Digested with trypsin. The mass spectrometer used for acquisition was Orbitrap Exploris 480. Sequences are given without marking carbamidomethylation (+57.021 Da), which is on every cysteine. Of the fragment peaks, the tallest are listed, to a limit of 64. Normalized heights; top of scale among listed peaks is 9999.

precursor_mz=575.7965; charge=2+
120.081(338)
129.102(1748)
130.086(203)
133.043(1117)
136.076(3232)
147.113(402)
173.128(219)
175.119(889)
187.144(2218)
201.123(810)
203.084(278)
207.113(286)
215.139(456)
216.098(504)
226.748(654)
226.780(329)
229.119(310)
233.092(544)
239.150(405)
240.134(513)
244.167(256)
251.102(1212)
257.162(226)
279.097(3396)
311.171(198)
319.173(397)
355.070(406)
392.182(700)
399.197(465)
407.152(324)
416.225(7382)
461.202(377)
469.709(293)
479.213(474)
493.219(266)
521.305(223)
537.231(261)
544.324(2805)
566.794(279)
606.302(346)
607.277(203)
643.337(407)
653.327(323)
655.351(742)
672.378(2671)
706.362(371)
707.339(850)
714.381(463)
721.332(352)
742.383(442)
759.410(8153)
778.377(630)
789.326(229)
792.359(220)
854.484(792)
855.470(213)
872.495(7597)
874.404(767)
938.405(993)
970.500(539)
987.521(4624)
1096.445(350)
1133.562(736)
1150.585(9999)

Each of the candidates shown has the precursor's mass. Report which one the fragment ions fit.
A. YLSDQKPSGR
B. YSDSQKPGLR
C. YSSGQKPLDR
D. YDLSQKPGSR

YDLSQKPGSR (D).

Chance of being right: 99%
Assigned peaks:
m/z 1150.585: parent
m/z 759.410: y7
m/z 872.495: y8
m/z 416.225: y4
m/z 987.521: y9
m/z 279.097: b2
m/z 136.076: immonium Y
m/z 544.324: y5
m/z 672.378: y6
m/z 251.102: a2
m/z 175.119: y1
m/z 201.123: int. LS
m/z 854.484: y8-H2O
m/z 655.351: y6-NH3
m/z 392.182: b3
m/z 970.500: y9-NH3
m/z 216.098: int. SQ
m/z 479.213: b4
m/z 399.197: y4-NH3
m/z 742.383: y7-NH3
m/z 319.173: y3
m/z 461.202: b4-H2O
m/z 229.119: int. DL
m/z 566.794: parent-H2O^2
m/z 257.162: int. QK
m/z 173.128: int. LS-CO
m/z 855.470: y8-NH3
m/z 607.277: b5